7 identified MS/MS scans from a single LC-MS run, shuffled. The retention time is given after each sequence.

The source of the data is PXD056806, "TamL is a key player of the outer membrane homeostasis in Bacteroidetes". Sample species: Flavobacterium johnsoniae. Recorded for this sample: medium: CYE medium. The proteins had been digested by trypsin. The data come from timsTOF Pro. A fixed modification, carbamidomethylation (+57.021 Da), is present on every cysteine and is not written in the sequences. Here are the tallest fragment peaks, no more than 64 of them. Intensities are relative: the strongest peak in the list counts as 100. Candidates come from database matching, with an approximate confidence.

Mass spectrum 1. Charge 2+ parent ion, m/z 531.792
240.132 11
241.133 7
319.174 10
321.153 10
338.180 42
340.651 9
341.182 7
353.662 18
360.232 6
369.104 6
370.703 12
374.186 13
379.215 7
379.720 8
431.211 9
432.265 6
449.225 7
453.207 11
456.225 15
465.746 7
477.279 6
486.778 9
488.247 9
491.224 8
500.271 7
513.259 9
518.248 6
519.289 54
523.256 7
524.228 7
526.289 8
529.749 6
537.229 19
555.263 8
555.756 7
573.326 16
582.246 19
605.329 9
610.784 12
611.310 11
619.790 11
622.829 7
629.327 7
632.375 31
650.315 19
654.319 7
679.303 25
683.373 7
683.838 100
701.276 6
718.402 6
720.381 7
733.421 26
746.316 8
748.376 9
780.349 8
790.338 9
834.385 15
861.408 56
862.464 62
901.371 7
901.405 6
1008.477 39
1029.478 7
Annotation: 319.174 is y3, 432.265 is y4, 519.289 is y5, 632.375 is y6, 733.421 is y7, 862.464 is y8, 431.211 is b4, 526.289 is b5-H2O
Candidate: SIETISLSGR
Certainty: near certain, 99%
tR = 44.7 min

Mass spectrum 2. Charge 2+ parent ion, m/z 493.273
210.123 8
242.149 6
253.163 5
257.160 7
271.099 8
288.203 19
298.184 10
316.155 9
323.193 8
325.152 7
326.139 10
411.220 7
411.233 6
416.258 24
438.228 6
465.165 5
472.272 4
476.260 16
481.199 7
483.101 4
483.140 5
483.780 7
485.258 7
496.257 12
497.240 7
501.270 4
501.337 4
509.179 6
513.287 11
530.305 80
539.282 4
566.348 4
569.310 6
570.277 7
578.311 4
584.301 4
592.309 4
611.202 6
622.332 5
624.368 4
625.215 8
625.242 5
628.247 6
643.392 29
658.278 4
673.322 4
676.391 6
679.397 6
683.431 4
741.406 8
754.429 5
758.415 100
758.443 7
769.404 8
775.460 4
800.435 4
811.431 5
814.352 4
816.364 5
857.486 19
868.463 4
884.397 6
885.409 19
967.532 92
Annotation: 288.203 is y2, 416.258 is y3, 530.305 is y4, 643.392 is y5, 758.415 is y6, 857.486 is y7, 811.431 is b7, 210.123 is b2-H2O, 325.152 is b3-H2O, 242.149 is int(QL)
Candidate: QVDINQLR
Certainty: near certain, 99%
tR = 33.8 min

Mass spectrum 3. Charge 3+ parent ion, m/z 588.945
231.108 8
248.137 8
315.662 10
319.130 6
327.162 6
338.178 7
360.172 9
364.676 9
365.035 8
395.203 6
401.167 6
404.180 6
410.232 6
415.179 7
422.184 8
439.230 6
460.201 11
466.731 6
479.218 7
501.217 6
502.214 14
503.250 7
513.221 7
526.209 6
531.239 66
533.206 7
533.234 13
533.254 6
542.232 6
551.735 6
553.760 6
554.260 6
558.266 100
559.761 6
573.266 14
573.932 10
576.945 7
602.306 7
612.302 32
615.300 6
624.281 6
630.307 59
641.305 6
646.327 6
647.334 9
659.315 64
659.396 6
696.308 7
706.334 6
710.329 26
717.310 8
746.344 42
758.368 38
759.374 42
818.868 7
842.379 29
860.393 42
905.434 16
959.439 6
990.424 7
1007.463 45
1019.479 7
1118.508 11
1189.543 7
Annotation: 338.178 is y2, 395.203 is y3, 558.266 is y4, 659.315 is y5, 746.344 is y6, 860.393 is y7, 1007.463 is y8, 818.868 is y14++, 460.201 is b4, 531.239 is b5, 630.307 is b6, 315.662 is b6++, 758.368 is b7, 905.434 is b8, 1019.479 is b9, 553.760 is b10++, 641.305 is y5-H2O, 364.676 is y6-H2O++, 842.379 is y7-H2O, 422.184 is y7-NH3++, 990.424 is y8-NH3, 1118.508 is y9-NH3, 327.162 is b3-H2O, 513.221 is b5-H2O, 612.302 is b6-H2O, 1189.543 is b11-H2O, 401.167 is int(DDAV), 554.260 is b10++ 13C
Candidate: KTDDAVQFNSTYGYR
Certainty: near certain, 99%
tR = 36.4 min

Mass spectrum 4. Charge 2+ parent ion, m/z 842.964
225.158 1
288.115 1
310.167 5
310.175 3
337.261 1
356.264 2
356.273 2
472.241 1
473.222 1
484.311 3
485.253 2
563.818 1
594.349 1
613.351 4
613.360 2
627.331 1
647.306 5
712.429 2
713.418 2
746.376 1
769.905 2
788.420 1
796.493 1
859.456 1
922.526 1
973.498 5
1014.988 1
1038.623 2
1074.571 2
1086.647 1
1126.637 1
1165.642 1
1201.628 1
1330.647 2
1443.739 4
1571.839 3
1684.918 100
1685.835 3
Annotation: 310.175 is y2, 647.306 is y5, 746.376 is y6, 859.456 is y7, 973.498 is y8, 1201.628 is y10, 1330.647 is y11, 1443.739 is y12, 1571.839 is y13, 484.311 is b4, 613.360 is b5, 712.429 is b6, 1038.623 is b9, 769.905 is b13++, 225.158 is b2-NH3, 337.261 is b3-H2O, 922.526 is b8-NH3, 1684.918 is precursor
Candidate: LKLEEVNLVSSYYK
Certainty: near certain, 99%
tR = 65.6 min

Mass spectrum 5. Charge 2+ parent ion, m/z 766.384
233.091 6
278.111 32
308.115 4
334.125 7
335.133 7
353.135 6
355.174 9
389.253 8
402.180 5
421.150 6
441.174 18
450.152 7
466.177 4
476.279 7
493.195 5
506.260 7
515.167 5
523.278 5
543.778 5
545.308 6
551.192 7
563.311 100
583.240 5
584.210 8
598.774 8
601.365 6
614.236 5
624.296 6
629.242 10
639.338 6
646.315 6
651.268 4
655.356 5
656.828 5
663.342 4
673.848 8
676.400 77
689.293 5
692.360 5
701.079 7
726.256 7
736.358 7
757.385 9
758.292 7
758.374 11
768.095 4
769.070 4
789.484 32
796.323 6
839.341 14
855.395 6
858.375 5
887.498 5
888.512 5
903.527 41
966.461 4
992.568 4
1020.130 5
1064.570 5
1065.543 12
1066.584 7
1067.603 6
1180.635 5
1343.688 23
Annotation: 389.253 is y3, 476.279 is y4, 563.311 is y5, 676.400 is y6, 789.484 is y7, 903.527 is y8, 1066.584 is y9, 1180.635 is y10, 1343.688 is y11, 466.177 is b4, 629.242 is b5, 545.308 is y5-H2O, 663.342 is y11-H2O++, 334.125 is b3-H2O, 726.256 is b6-NH3, 839.341 is b7-NH3, 757.385 is precursor-H2O++, 278.111 is int(YN)
Candidate: GMYNYNLLSSLTR
Certainty: near certain, 99%
tR = 74.8 min

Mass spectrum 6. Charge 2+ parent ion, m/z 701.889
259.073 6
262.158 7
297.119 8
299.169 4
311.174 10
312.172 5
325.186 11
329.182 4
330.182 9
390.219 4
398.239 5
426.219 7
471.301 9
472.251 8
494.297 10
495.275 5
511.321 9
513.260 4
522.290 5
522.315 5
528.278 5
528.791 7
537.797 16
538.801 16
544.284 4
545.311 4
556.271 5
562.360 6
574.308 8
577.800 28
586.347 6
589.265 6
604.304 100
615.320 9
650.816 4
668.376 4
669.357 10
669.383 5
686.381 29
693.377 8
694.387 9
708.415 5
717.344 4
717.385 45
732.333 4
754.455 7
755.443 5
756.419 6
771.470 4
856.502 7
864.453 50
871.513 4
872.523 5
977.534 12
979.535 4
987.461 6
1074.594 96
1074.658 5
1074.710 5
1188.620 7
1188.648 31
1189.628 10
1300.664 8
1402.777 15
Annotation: 604.304 is y6, 717.385 is y7, 864.453 is y8, 977.534 is y9, 1074.594 is y10, 537.797 is y10++, 1188.648 is y11, 329.182 is b3, 686.381 is b6, 856.502 is b8, 472.251 is y4-H2O, 528.791 is y10-H2O++, 311.174 is b3-H2O, 522.290 is b5-NH3, 668.376 is b6-H2O, 669.357 is b6-NH3, 693.377 is precursor-NH3++, 325.186 is int(NPL)
Candidate: LTNPLFIGGDSIR
Certainty: near certain, 99%
tR = 71.9 min

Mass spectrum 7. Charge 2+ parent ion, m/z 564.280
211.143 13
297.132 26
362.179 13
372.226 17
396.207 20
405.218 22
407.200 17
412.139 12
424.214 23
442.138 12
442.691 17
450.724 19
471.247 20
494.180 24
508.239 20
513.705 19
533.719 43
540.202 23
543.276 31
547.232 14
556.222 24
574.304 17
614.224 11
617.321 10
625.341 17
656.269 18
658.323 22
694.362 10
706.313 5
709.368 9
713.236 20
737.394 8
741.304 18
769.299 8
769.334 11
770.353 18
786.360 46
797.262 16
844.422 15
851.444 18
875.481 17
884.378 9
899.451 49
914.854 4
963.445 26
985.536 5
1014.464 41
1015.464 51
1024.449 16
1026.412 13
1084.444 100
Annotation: 543.276 is y4, 786.360 is y6, 899.451 is y7, 1014.464 is y8, 471.247 is b4, 769.334 is y6-NH3, 963.445 is b8-H2O, 412.139 is int(NCH), 1015.464 is y8 13C
Candidate: IDLENCHVK
Certainty: near certain, 99%
tR = 21.0 min